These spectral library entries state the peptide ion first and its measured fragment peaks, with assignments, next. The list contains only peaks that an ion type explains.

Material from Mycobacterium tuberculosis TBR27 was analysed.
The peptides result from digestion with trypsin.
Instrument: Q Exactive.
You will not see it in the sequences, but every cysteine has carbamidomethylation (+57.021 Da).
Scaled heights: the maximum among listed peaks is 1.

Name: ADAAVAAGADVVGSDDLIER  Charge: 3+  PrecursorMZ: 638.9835
```
175.119 / 0.246 y1
187.071 / 0.140 b2
242.150 / 0.090 int(AAV)
244.092 / 0.120 int(GAD)
258.108 / 0.340 b3
304.161 / 0.105 y2
315.130 / 0.124 int(AGAD)
329.145 / 0.327 b4
357.177 / 0.081 int(DAAV)
417.246 / 0.112 y3
428.214 / 0.163 b5
499.250 / 0.104 b6
530.330 / 0.276 y4
570.291 / 0.078 b7
645.359 / 0.237 y5
760.382 / 0.132 y6
785.396 / 0.119 y16-NH3²⁺
813.368 / 0.122 b10
847.414 / 0.211 y7
886.433 / 0.113 y8-H2O
904.436 / 1.000 y8
1003.507 / 0.375 y9
```
How sure: very strong, 99%